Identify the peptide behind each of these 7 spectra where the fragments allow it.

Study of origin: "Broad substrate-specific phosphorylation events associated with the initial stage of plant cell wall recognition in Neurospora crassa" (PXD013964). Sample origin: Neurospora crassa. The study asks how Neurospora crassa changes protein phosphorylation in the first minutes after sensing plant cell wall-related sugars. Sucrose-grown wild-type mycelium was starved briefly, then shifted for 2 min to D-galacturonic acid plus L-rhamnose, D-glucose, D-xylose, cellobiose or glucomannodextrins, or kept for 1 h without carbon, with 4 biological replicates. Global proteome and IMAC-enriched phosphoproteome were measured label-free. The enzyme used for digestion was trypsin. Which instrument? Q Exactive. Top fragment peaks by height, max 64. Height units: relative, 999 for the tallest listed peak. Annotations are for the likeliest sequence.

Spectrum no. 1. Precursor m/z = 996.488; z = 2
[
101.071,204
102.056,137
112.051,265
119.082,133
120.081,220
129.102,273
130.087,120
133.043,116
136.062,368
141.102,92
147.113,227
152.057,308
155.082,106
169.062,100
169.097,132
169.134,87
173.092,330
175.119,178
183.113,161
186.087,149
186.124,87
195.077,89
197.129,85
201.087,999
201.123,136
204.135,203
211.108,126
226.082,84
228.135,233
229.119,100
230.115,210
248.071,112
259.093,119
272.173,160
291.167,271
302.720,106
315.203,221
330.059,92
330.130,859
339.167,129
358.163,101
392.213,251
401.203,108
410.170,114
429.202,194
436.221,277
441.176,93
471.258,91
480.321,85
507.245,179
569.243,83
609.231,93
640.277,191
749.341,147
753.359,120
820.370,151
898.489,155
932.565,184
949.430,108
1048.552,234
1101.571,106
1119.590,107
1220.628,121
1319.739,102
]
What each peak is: 201.087 -> b2 | 330.130 -> b3 | 173.092 -> a2 | 129.102 -> y1-H2O | 1048.552 -> y10 | 147.113 -> y1 | 315.203 -> y3 | 101.071 -> Q immonium | 429.202 -> b4 | 640.277 -> y6 | 102.056 -> E immonium | 201.123 -> y2-NH3 | 1220.628 -> y12 | 130.087 -> y1-NH3 | 753.359 -> y7 | 401.203 -> a4 | 1119.590 -> y11 | 1101.571 -> y11-H2O | 358.163 -> internal EEV | 471.258 -> y5-H3PO4 | 480.321 -> internal PVVLA | 569.243 -> y5
Sequences that fit:
1. AEEVQGSATAPVVLASS[Phospho]PAK (85%)
2. AEEVQGSATAPVVLAS[Phospho]SPAK (15%)

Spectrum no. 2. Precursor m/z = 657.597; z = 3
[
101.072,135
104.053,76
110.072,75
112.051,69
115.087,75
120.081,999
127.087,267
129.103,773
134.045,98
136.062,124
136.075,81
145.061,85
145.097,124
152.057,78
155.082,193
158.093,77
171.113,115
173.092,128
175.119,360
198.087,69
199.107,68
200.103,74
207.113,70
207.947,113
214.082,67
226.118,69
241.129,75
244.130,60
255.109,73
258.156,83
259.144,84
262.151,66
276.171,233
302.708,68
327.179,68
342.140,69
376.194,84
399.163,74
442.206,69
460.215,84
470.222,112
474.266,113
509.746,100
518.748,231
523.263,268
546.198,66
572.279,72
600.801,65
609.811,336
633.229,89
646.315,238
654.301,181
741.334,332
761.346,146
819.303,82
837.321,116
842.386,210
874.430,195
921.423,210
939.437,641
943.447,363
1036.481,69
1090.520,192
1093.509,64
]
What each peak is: 120.081 -> F immonium | 939.437 -> y8 | 175.119 -> y1 | 741.334 -> y6 | 523.263 -> y4 | 127.087 -> internal GP-CO | 518.748 -> y9²⁺ | 842.386 -> y7 | 921.423 -> y8-H2O | 155.082 -> internal GP | 654.301 -> y5 | 101.072 -> Q immonium | 837.321 -> b9-H3PO4 | 171.113 -> internal PT-CO | 470.222 -> y8²⁺ | 509.746 -> y9-H2O²⁺ | 633.229 -> b7-H3PO4 | 145.061 -> b2 | 376.194 -> y3 | 158.093 -> y1-NH3 | 104.053 -> M immonium | 399.163 -> b5-H3PO4 | 1036.481 -> y9 | 342.140 -> b4-H3PO4 | 199.107 -> internal PT | 214.082 -> b3-H3PO4 | 262.151 -> y2 | 546.198 -> b6-H3PO4 | 1093.509 -> y10
Sequences that fit:
1. SGS[Phospho]QGM[Oxidation]SFGPPTSMFNSR (70%)
2. S[Phospho]GSQGM[Oxidation]SFGPPTSMFNSR (15%)
3. SGSQGM[Oxidation]S[Phospho]FGPPTSMFNSR (15%)

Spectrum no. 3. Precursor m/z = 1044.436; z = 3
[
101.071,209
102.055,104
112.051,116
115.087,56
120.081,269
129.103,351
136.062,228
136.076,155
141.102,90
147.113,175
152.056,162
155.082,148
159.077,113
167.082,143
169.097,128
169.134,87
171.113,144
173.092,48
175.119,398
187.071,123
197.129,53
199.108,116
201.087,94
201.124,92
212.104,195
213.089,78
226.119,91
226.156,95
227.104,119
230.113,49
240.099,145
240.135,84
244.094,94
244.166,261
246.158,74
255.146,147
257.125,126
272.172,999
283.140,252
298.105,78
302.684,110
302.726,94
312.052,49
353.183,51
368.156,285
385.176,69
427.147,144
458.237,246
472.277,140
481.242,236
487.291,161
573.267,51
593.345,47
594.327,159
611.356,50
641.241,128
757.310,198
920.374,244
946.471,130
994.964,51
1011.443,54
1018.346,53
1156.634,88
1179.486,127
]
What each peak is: 272.172 -> y2 | 175.119 -> y1 | 368.156 -> b3-NH3 | 458.237 -> y4 | 920.374 -> y8-H3PO4 | 481.242 -> b4-NH3 | 101.071 -> a1 | 757.310 -> y7-H3PO4 | 594.327 -> b5-NH3 | 136.076 -> Y immonium | 255.146 -> y2-NH3 | 240.099 -> b2-NH3 | 1179.486 -> y10-H3PO4 | 257.125 -> b2 | 187.071 -> internal GE | 227.104 -> internal EP | 199.108 -> internal EP-CO | 159.077 -> internal GE-CO | 102.055 -> E immonium | 201.087 -> internal EA | 244.094 -> internal GGE | 385.176 -> b3 | 1018.346 -> y8 | 573.267 -> y5 | 611.356 -> b5 | 173.092 -> internal EA-CO | 593.345 -> b5-H2O
Sequences that fit:
1. QQQLLLEAAGGEDGEDAEMQYDS[Phospho]DGEPR (90%)

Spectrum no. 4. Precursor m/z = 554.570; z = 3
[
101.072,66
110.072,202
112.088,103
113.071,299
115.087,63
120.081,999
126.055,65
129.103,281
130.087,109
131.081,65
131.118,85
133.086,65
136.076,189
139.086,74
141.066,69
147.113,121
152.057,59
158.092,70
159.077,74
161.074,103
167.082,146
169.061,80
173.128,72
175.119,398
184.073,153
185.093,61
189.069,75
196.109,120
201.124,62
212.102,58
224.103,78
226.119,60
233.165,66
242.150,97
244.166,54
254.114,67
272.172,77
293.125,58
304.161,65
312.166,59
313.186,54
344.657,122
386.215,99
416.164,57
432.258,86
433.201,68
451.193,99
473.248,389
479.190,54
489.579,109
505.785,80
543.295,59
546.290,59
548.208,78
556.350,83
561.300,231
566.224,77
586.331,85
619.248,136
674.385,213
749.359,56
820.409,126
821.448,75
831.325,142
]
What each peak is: 120.081 -> F immonium | 175.119 -> y1 | 473.248 -> y5 | 136.076 -> Y immonium | 831.325 -> b7-H3PO4 | 619.248 -> b5-H3PO4 | 112.088 -> R-NH3 immonium | 386.215 -> y4 | 586.331 -> y6 | 158.092 -> y1-NH3 | 312.166 -> y3-NH3 | 212.102 -> internal GPG | 416.164 -> b7-H3PO4²⁺
Sequences that fit:
1. DRDYS[Phospho]PDFISGPGR (90%)

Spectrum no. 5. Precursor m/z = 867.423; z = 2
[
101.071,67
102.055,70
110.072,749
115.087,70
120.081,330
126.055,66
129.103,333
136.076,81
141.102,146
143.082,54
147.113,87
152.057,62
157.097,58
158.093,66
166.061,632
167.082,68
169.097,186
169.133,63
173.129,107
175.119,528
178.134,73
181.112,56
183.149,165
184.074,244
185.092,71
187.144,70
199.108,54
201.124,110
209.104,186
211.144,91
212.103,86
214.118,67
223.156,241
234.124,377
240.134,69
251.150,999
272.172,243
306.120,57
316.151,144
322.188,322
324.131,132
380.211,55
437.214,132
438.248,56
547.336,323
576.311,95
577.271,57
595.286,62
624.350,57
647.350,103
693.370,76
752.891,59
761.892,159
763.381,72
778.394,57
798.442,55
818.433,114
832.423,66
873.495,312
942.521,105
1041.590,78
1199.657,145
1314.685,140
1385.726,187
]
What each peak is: 251.150 -> b2 | 110.072 -> H immonium | 175.119 -> y1 | 120.081 -> F immonium | 547.336 -> y4 | 322.188 -> b3 | 873.495 -> y7 | 223.156 -> a2 | 1385.726 -> y13-H3PO4 | 209.104 -> internal HA | 761.892 -> y14-H3PO4²⁺ | 1199.657 -> y11-H3PO4 | 1314.685 -> y12-H3PO4 | 437.214 -> b4 | 324.131 -> internal HAD | 818.433 -> precursor-H3PO4²⁺ | 201.124 -> internal TV | 173.129 -> internal TV-CO | 942.521 -> y8-H3PO4 | 1041.590 -> y9-H3PO4 | 763.381 -> b8-H3PO4 | 101.071 -> Q immonium | 158.093 -> y1-NH3 | 595.286 -> b6 | 577.271 -> b6-H2O | 199.108 -> internal PT
Sequences that fit:
1. IHADGTVS[Phospho]PTQPFKR (99%)

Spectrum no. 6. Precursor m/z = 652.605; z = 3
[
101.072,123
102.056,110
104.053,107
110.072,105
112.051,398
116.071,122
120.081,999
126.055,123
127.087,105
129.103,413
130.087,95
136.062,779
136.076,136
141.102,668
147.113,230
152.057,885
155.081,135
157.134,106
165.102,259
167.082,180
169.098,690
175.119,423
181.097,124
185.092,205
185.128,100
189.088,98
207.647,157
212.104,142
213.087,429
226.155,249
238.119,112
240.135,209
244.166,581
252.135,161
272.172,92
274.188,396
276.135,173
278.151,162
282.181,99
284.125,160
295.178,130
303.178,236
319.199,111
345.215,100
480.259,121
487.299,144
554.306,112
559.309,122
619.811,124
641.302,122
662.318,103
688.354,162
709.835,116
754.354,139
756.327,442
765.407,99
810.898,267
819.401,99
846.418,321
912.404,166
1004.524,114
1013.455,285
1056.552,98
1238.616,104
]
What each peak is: 244.166 -> y2 | 756.327 -> b7-H3PO4 | 129.103 -> y1-H2O | 226.155 -> y2-H2O | 147.113 -> y1 | 688.354 -> y6 | 559.309 -> y5 | 641.302 -> b6-H3PO4 | 102.056 -> E immonium | 104.053 -> M immonium | 345.215 -> y3 | 819.401 -> y7 | 130.087 -> y1-NH3
Sequences that fit:
1. S[Phospho]RNATEDPDAMEVDTPK (45%)
2. SRNAT[Phospho]EDPDAMEVDTPK (45%)

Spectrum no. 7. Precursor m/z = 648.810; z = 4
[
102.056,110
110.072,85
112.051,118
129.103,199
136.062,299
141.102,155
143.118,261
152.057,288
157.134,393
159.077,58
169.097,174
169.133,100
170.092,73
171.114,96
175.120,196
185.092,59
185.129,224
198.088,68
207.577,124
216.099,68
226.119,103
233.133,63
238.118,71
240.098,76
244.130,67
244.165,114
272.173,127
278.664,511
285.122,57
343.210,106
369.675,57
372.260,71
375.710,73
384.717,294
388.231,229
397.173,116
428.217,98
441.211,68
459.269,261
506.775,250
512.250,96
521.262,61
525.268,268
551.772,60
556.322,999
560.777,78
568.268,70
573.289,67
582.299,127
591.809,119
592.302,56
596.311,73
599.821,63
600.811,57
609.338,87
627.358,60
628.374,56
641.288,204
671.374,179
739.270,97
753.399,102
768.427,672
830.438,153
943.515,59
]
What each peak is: 768.427 -> y7 | 384.717 -> y7²⁺ | 525.268 -> internal PPSDK | 641.288 -> b7-H3PO4 | 129.103 -> y1-H2O | 671.374 -> y6 | 397.173 -> internal PPSD | 244.165 -> y2 | 102.056 -> E immonium | 226.119 -> b2-H2O | 428.217 -> internal PSDK | 739.270 -> b7 | 512.250 -> b6-H3PO4 | 375.710 -> y7-H2O²⁺ | 372.260 -> y3 | 441.211 -> b5-H3PO4 | 244.130 -> b2 | 369.675 -> b8-H3PO4²⁺
Sequences that fit:
1. DKAGS[Phospho]AEPASANTSISSAVPPSDKPK (85%)